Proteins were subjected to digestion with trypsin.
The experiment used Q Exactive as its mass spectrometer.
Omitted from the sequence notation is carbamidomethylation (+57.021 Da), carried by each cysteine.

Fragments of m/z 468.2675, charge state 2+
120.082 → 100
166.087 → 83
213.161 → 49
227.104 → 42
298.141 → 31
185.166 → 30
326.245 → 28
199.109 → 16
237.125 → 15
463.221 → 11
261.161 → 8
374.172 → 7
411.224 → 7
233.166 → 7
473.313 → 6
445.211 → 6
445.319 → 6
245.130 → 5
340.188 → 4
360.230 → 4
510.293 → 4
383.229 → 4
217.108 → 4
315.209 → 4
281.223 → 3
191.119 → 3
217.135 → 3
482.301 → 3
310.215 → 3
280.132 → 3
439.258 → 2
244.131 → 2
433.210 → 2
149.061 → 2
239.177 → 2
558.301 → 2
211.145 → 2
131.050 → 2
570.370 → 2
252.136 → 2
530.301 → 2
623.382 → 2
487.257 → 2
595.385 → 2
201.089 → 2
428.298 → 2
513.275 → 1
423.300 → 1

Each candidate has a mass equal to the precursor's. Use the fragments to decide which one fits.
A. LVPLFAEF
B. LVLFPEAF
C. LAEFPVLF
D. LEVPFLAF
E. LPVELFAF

B fits best.

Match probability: 0.99
Annotation:
120.08 F immonium
166.09 y(1)
185.17 a(2)
199.11 internal PE-CO
201.09 internal EA
213.16 b(2)
217.14 internal FP-CO
227.10 internal PE
233.17 internal LF-CO
237.13 y(2)
245.13 internal FP
261.16 internal LF
280.13 internal PEA-H2O
298.14 internal PEA
326.25 b(3)
360.23 internal VLF
374.17 internal FPE
445.21 y(4)-H2O
445.32 a(4)
463.22 y(4)
473.31 b(4)
487.26 internal LFPE
570.37 b(5)